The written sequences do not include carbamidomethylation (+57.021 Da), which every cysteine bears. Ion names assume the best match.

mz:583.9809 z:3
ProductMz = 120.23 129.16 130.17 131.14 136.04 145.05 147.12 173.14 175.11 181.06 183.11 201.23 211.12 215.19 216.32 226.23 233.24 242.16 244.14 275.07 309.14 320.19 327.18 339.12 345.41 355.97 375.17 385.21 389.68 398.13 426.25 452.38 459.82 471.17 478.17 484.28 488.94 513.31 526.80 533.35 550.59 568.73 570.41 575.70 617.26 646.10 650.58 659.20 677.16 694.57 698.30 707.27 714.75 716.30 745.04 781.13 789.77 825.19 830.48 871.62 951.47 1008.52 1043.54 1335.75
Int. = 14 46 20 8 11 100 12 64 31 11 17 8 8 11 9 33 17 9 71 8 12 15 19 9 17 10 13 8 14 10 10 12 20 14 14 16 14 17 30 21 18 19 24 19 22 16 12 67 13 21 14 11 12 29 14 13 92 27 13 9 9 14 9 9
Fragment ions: 147.12 = y(1) | 244.14 = y(2) | 513.31 = y(5) | 570.41 = y(6) | 789.77 = y(14)(2+) | 825.19 = y(15)(2+) | 550.59 = y(15)(3+) | 173.14 = b(2) | 320.19 = b(3) | 1043.54 = b(9) | 129.16 = y(1)-H2O | 226.23 = y(2)-H2O | 650.58 = y(12)-H2O(2+) | 694.57 = b(13)-H2O(2+) | 745.04 = b(14)-H2O(2+) | 145.05 = a(2) | 659.20 = y(12)(2+) or b(12)-H2O(2+) | 120.23 = imm F
Hits:
* TAFIDRPLEHGPATPK (prob. 99%)
Modified residues: none
Mass error: -0.1 ppm
Bond coverage: 8 of 15
Measured neutral mass: 1748.921 Da
Residues the ladder does not order: I4-E9, P12-T14

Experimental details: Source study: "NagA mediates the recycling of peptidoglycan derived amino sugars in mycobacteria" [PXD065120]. The sample was obtained from Mycolicibacterium smegmatis. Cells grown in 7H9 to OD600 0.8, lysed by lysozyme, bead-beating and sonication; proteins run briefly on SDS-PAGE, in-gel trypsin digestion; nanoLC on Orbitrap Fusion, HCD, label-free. The sample was digested using trypsin. Instrument = Orbitrap Fusion. Fragment masses are of low resolution, good to about 0.5 m/z.